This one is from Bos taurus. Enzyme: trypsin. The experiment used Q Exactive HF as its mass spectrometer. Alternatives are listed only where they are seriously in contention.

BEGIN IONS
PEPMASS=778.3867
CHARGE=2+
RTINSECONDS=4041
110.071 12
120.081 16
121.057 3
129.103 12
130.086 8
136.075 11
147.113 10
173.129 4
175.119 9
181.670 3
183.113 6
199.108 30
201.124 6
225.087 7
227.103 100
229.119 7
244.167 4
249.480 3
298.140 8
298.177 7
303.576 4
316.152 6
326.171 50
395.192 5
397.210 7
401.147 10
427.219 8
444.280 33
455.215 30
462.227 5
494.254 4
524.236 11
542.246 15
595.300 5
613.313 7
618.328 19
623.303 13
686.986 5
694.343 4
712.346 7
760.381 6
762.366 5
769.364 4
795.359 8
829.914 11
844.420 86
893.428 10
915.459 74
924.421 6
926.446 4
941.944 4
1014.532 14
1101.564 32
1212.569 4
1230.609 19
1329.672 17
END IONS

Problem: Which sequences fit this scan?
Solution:
  PEVESVAPEC(pam)PSLK (confidence 0.99)

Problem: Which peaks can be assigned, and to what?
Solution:
y_1-18: 129.10
y_1-17: 130.09
y_1: 147.11
SL-28 internal: 173.13
SL-18 internal: 183.11
a_2: 199.11
SL internal: 201.12
b_2: 227.10
EV internal: 229.12
APE internal: 298.14
a_3: 298.18
VES internal: 316.15
b_3: 326.17
VAPE internal: 397.21
PEC(pam) internal: 401.15
a_4: 427.22
y_4: 444.28
b_4: 455.22
b_5-18: 524.24
b_5: 542.25
y_5: 618.33
b_6-18: 623.30
b_7-18: 694.34
b_7: 712.35
y_7: 844.42
y_8: 915.46
y_9: 1014.53
y_10: 1101.56
y_11: 1230.61
y_12: 1329.67

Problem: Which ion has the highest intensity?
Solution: The peak at m/z 227.103 is b_2: the first 2 residues (PE), charge 1+.

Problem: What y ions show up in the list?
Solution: y1, y4, y5, y7, y8, y9, y10, y11 and y12.